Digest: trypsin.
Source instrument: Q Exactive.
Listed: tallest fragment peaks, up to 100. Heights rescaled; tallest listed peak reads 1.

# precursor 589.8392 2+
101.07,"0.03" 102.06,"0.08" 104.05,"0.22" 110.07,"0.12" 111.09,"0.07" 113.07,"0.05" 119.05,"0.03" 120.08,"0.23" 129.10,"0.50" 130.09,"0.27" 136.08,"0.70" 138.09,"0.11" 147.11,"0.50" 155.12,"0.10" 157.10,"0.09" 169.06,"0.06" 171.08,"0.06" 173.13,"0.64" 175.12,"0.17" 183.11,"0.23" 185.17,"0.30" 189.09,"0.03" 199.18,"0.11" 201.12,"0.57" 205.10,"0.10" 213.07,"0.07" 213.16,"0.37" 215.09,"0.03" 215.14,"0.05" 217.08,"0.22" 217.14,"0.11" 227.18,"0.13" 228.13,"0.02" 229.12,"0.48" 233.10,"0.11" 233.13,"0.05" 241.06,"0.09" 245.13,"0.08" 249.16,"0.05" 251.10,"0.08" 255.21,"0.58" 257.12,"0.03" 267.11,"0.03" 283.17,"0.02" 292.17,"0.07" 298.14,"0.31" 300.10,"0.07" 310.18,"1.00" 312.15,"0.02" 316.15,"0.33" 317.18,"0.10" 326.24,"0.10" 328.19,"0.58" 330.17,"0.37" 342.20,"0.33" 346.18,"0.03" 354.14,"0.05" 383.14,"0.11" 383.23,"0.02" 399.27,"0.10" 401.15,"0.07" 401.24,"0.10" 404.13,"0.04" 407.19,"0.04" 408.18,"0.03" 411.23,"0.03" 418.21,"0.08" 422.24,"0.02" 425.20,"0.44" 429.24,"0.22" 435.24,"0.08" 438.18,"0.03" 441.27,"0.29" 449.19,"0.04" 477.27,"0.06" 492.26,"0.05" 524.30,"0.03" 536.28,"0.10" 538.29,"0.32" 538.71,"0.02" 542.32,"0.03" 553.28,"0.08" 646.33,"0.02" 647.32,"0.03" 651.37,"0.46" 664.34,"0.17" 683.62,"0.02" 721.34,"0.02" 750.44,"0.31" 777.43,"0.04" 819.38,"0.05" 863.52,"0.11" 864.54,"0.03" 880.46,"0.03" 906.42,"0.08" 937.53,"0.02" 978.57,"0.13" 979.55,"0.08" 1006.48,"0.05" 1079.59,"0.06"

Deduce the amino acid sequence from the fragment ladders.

For the precursor at m/z 589.8392 in charge state 2+, the neutral mass is 1177.664 Da.

We read the y series from the C-terminus, starting from water plus a proton (19.018):
y1 147.11: +128.09 = K
y2 310.18: +163.07 = Y
y3 425.20: +115.02 = D
y4 538.29: +113.09 = L/I
y5 651.37: +113.08 = L/I
y6 750.44: +99.07 = V
y7 863.52: +113.08 = L/I
y9 1079.59: +216.07 = a gap consistent with D + T, or E + S
Going from the last y ion to the whole peptide (MH+): 99.08 = V

Beginning at a proton (1.007), read the b ions from the N-terminus:
b2 201.12: +200.11 = a gap consistent with L/I + S, or T + V
b3 316.15: +115.03 = D
b4 429.24: +113.09 = L/I

The complement of y 1079.59 lies 101.03 from b 201.12: T

So the match is VTDLVLLDYK, and its mass works out to 1177.659 Da. Caveat: nothing in these steps tells L from I.

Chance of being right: 99%
Fragment matches:
310.18 y_2
136.08 immonium Y
173.13 a_2
328.19 int. DLV
201.12 b_2
129.10 y_1-H2O
147.11 y_1
229.12 int. DL
651.37 y_5
425.20 y_3
213.16 int. LV
330.17 int. TDL
316.15 b_3
342.20 int. LLD
538.29 y_4
750.44 y_6
298.14 b_3-H2O
185.17 int. LV-CO
441.27 int. DLVL
130.09 y_1-NH3
183.11 b_2-H2O
217.08 int. TD
429.24 b_4
227.18 int. LL
863.52 y_7
199.18 int. LL-CO
401.24 a_4
326.24 int. LVL
292.17 y_2-H2O
1079.59 y_9
407.19 y_3-H2O
189.09 int. TD-CO
408.18 y_3-NH3
411.23 b_4-H2O